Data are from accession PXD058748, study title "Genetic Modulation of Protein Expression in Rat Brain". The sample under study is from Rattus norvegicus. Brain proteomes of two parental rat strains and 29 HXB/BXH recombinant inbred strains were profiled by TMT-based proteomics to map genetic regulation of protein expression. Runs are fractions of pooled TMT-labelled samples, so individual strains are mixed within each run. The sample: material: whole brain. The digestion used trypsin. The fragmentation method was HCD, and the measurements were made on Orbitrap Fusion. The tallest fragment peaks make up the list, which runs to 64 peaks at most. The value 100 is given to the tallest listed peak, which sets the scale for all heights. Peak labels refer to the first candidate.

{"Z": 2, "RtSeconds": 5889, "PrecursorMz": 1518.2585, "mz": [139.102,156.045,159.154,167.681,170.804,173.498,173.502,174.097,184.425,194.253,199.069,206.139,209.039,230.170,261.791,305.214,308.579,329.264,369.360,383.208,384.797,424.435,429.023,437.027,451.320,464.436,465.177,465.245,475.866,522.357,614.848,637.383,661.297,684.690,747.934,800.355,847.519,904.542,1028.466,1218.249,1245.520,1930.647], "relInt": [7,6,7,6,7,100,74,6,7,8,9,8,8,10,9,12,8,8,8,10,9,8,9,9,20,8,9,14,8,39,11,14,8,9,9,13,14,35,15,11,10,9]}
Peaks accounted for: 451.320 is y_1 +K[+304.2071], 522.357 is y_2 +A, 637.383 is y_3 +D, 847.519 is y_5 +PL, 904.542 is y_6 +G, 465.245 is b_1 +[+304.2071]-C[+57.0215], 800.355 is b_4 +GYD, 1028.466 is b_6 +LD, 1245.520 is b_8 +GC[+57.0215], 383.208 is int. PVW, 465.177 is int. WYD, 661.297 is int. PVWYD, 305.214 is cleaved tag
Possible sequences:
* [+304.2071]-C[+57.0215]GYDLDGC[+57.0215]PVWYDIIGPLDAK[+304.2071] - high, 90%
Modifications: a TMTpro tag on the N-terminus, carbamidomethylation on C1, carbamidomethylation on C8 and a TMTpro tag on K21 | Calculated monoisotopic mass: 3034.5066 Da | Matched intensity: 35% | Cleavages seen: 9 of 20 | Source protein: SEC14-like protein 2 (Sec14l2, Q99MS0) | Location: 89-109 | Precursor neutral mass: 3034.502 Da | Residues whose order the peaks leave open: G2-D4, L5-D6, G7-C8, P9-I15, P17-L18